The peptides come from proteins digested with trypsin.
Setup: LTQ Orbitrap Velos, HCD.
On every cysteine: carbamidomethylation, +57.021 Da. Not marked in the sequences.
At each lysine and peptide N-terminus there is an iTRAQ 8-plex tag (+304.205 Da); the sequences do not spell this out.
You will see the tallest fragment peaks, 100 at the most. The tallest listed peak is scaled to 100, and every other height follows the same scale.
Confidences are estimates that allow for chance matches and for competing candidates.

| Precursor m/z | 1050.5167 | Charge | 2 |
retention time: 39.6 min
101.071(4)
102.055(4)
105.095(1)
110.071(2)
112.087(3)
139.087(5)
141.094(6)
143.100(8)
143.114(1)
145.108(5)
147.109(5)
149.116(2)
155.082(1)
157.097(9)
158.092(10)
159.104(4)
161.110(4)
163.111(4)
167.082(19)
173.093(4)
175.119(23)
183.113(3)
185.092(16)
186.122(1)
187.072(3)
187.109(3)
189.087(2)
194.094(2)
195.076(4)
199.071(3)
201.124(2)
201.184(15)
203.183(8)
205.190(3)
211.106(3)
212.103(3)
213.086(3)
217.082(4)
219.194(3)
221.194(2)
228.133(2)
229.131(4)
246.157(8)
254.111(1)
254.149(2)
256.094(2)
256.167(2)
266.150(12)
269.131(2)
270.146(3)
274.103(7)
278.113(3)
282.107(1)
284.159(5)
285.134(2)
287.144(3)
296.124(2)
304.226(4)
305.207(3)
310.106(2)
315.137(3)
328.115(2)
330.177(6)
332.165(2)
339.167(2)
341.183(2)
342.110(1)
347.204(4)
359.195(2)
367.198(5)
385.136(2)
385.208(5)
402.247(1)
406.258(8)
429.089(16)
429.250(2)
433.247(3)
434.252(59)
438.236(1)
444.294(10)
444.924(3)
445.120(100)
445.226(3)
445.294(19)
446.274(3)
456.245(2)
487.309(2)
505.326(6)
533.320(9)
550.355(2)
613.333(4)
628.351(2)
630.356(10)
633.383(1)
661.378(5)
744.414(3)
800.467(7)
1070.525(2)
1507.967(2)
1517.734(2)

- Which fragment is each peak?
  175.119,y1+ +R
246.157,y2+ +A
347.204,y3+ +T
446.274,y4+ +V
630.356,y6+ +PS
800.467,y8+ +GL
434.252,b1+ +E
533.320,b2+ +V
661.378,b3+ +Q
158.092,y1-NH3+
229.131,y2-NH3+
330.177,y3-NH3+
429.250,y4-NH3+
613.333,y6-NH3+
456.245,y9-H2O++
744.414,b4-CH4SO+
406.258,a1+
505.326,a2+
633.383,a3+
256.094,int(SEG-H2O)
266.150,int(PSV-H2O)
274.103,int(SEG)
284.159,int(PSV)
359.195,int(SVTA)
385.208,int(PSVT)
101.071,imm(Q)
102.055,imm(E)
112.087,imm(R-NH3)
305.207,whole tag

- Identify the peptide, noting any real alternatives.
  #1 EVQM(ox)M(ox)ESEGLPSVTAR [very high]

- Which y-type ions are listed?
  y1, y2, y3, y4, y6 and y8.

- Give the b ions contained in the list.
  b1, b2 and b3.

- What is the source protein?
  Golgin B1 (Golgb1, G3V6A8, Rattus norvegicus), residues 597 to 612.

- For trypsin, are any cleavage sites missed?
  The peptide contains none.